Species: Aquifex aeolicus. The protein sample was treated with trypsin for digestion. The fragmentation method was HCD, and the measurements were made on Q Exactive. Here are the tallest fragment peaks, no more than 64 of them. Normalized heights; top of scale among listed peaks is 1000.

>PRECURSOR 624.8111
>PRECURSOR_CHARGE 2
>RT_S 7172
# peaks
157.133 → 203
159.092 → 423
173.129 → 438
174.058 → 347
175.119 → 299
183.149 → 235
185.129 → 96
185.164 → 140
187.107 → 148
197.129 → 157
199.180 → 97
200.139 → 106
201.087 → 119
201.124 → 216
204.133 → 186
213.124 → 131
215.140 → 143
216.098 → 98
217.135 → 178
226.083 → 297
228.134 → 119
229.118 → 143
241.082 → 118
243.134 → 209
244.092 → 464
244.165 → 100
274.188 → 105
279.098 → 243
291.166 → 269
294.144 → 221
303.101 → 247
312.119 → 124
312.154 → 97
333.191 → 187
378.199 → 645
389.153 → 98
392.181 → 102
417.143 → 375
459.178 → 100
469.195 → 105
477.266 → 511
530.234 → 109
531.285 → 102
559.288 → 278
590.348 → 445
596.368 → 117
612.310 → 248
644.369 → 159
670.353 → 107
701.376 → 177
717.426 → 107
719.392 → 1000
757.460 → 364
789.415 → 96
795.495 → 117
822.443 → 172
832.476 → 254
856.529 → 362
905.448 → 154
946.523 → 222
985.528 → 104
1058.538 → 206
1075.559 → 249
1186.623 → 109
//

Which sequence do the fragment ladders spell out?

The 2+ precursor ion, m/z 624.8111, has neutral mass 1247.608 Da.

y ladder, starting at 19.018 for water plus a proton, read from the C-terminus:
y2 204.133: +185.115 = a gap that fits G + K (order open)
y3 291.166: +87.033 = S
y4 378.199: +87.033 = S
y5 477.266: +99.067 = V
y6 590.348: +113.082 = L/I
y7 719.392: +129.044 = E
y8 832.476: +113.084 = L/I
y9 946.523: +114.047 = N
y10 1075.559: +129.036 = E
Gap between the last y ion and the whole peptide (MH+): 173.06 = M with the terminal +42.01

The b series is read from the N-terminus and starts from a proton (1.007):
b1 174.058: +173.051 = M with the terminal +42.01
b2 303.101: +129.043 = E
b3 417.143: +114.042 = N
b4 530.234: +113.091 = L/I

Sequence with mass gaps: (+42.01)-MENLELVSS[gap 185.115]. Mass does not tell L from I, so L stands for either.

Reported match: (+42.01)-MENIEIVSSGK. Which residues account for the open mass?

185.115: GK, 185.116 by calculation
Total: 1247.607 Da calculated, 1247.608 Da from the precursor.

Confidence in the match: 0.99
Identified fragments: 174.058 -> b1; 187.107 -> y2-NH3; 204.133 -> y2; 291.166 -> y3; 303.101 -> b2; 378.199 -> y4; 389.153 -> a3; 417.143 -> b3; 477.266 -> y5; 530.234 -> b4; 590.348 -> y6; 701.376 -> y7-H2O; 719.392 -> y7; 832.476 -> y8; 946.523 -> y9; 1058.538 -> y10-NH3; 1075.559 -> y10